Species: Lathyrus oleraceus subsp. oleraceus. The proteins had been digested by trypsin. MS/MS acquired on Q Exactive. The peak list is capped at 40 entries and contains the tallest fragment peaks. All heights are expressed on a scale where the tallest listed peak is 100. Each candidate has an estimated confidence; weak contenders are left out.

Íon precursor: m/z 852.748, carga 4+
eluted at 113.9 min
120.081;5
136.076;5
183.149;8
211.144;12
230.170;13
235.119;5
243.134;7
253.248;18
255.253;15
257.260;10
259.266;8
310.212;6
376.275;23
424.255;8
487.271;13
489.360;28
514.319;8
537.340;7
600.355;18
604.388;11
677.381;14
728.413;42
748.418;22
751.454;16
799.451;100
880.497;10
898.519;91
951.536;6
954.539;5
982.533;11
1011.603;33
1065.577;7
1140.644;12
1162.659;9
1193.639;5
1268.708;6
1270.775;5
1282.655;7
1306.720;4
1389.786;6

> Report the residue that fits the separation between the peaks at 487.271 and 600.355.
Gap 113.084: leucine or isoleucine (L/I), residue mass 113.084.

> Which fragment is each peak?
y1 at 376.275 | y2 at 489.360 | y3 at 604.388 | y4 at 751.454 | y5 at 880.497 | y6 at 951.536 | y7 at 1065.577 | y8 at 1193.639 | y9 at 1306.720 | b2 at 487.271 | b3 at 600.355 | b4 at 728.413 | b5 at 799.451 | b6 at 898.519 | b7 at 1011.603 | b8 at 1140.644 | b10 at 1268.708 | int(PL-CO) at 183.149 | int(PL) at 211.144 | int(IE) at 243.134 | int(PLV) at 310.212 | int(PLVN) at 424.255 | int(PLVNL) at 537.340 | Imm-F at 120.081 | whole tag at 230.170

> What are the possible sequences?
[TMT6plex]-EQIQAVIEAGLIAPLVNLLQNAEFDIK[TMT6plex]
Assignment confidence: 99%

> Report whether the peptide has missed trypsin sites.
No, none.